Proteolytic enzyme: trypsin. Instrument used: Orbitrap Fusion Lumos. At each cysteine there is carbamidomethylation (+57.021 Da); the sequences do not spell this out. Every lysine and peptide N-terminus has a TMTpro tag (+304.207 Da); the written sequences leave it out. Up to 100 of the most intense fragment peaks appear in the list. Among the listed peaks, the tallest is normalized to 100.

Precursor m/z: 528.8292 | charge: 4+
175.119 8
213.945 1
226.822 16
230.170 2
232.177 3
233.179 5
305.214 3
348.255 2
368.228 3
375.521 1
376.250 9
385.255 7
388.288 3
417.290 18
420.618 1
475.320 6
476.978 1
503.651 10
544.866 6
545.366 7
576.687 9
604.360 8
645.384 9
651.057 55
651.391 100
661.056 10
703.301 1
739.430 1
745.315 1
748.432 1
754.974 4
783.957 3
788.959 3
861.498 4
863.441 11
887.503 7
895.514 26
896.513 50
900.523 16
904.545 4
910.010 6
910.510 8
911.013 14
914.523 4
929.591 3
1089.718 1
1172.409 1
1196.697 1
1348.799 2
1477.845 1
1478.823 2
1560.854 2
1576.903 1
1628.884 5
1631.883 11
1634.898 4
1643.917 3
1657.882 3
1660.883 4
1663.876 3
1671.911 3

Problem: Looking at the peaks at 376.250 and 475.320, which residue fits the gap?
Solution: Between the peaks lies a gap of 99.070, matching valine (V), for which the residue mass is 99.068.

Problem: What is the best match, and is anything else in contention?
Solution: AVESGDKKPLR - almost certain

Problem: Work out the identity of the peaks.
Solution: y1 (175.119); y3 (385.255); y5+++ (417.290); y8++ (754.974); y8+++ (503.651); b1 (376.250); b2 (475.320); b3 (604.360); b6 (863.441); b8+++ (576.687); y3-NH3 (368.228); b9-NH3++ (904.545); a1 (348.255); cleaved tag (305.214)

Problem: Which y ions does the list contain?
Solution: y1, y3, y5 and y8.

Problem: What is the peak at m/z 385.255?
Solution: The signal at m/z 385.255 is annotated y3: the last 3 residues (PLR), charge 1+.

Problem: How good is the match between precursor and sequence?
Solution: The theoretical value, m/z 528.8294, yields a relative error of -0.3 ppm.

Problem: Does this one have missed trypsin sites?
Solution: 1: after K7.